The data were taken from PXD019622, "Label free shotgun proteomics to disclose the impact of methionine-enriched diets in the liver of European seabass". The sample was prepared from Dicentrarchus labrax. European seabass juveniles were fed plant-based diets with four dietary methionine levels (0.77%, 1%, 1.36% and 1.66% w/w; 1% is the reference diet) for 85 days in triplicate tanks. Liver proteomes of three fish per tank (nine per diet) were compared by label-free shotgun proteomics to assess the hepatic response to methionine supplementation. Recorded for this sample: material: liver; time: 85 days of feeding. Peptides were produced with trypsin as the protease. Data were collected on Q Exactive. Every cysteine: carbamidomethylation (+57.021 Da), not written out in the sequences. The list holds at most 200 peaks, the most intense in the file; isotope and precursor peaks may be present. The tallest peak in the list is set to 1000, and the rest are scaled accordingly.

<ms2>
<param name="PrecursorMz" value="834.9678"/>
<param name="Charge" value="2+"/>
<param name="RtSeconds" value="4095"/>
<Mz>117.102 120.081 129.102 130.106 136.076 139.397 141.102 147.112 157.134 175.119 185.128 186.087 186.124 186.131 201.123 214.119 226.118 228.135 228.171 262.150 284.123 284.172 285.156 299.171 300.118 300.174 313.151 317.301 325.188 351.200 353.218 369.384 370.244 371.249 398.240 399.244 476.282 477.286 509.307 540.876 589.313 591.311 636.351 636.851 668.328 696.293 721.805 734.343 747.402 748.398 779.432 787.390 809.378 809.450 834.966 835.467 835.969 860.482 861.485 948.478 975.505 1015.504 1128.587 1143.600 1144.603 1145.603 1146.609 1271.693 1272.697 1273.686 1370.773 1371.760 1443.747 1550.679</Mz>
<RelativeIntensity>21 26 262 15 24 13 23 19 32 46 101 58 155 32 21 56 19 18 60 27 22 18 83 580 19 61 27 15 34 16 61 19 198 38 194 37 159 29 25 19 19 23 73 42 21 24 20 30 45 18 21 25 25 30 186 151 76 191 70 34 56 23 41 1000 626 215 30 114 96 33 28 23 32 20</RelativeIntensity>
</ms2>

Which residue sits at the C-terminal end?
Arginine, i.e. R.

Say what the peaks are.
175.119 -> y1 +R | 262.150 -> y2 +S | 476.282 -> y4 +IT | 591.311 -> y5 +D | 747.402 -> y7 +GV | 860.482 -> y8 +L | 975.505 -> y9 +D | 1143.600 -> y11 +PA | 1271.693 -> y12 +K | 636.351 -> y12(2+) | 1370.773 -> y13 +V | 185.128 -> b2 +IA | 299.171 -> b3 +N | 398.240 -> b4 +V | 809.450 -> b8 | 509.307 -> b5-NH3 | 157.134 -> a2 | 370.244 -> a4 | 834.966 -> prec(2+) | 186.087 -> AN internal | 186.124 -> NV-CO internal | 214.119 -> NV internal | 228.171 -> VK internal | 284.123 -> PAD internal | 285.156 -> ANV internal | 186.131 -> b2 isotope | 300.174 -> b3 isotope | 371.249 -> a4 isotope | 399.244 -> b4 isotope | 477.286 -> y4 isotope | 636.851 -> y12(2+) isotope | 835.467 -> prec(2+) isotope | 835.969 -> prec(2+) 2nd isotope | 861.485 -> y8 isotope | 1144.603 -> y11 isotope | 1145.603 -> y11 2nd isotope | 1146.609 -> y11 3rd isotope | 1272.697 -> y12 isotope

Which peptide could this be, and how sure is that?
IANVKPADLGVDITSR
Reliability: 99%

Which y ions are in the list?
y1, y2, y4, y5, y7, y8, y9, y11, y12 and y13.

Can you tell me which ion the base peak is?
Peak m/z 1143.600 -> y11: the last 11 residues (PADLGVDITSR), charge 1+.

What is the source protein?
Electron transfer flavoprotein subunit beta (A0A8C4DI77), residues 230 to 245.